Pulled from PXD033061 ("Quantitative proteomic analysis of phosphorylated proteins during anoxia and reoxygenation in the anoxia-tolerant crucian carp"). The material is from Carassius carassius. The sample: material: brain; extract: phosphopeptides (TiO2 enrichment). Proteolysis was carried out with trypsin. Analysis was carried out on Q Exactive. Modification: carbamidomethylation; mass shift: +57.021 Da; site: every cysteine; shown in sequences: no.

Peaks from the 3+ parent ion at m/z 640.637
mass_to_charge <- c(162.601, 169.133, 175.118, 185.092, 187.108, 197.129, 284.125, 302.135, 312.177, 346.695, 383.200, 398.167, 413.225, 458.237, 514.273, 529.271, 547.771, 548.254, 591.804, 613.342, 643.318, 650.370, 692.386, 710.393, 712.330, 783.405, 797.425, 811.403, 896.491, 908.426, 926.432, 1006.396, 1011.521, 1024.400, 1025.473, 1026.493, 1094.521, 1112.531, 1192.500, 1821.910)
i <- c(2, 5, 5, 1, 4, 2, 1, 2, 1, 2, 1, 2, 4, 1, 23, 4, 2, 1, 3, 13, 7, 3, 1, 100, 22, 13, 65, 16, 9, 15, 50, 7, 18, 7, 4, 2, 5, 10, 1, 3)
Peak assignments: 169.133 = internal-PV-28 | 175.118 = y1 | 185.092 = internal-SP | 187.108 = internal-VS | 197.129 = internal-PV | 284.125 = internal-DVS-18 | 302.135 = internal-DVS | 312.177 = y2 | 346.695 = y6-18^2+ | 413.225 = y3 | 458.237 = b4 | 514.273 = y4 | 529.271 = b5 | 613.342 = y5 | 643.318 = b6 | 692.386 = y6-18 | 710.393 = y6 | 712.330 = b7-98 | 797.425 = y7 | 811.403 = b8-98 | 896.491 = y8 | 926.432 = b9-98 | 1006.396 = b9-18 | 1011.521 = y9 | 1024.400 = b9 | 1112.531 = b11-98 | 1192.500 = b11-18
What it could be: {"ERATANS[Phospho]VDVSPVTTHR": "99%"}
Formula: C75H127N26O31P
Monoisotopic mass: 1918.8898 Da
Explained intensity: 87%
Backbone bonds with an ion: 12 of 16
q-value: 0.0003
Source protein: Drebrin (dbn1, A0A6P6IUM6)
Precursor neutral mass: 1918.889 Da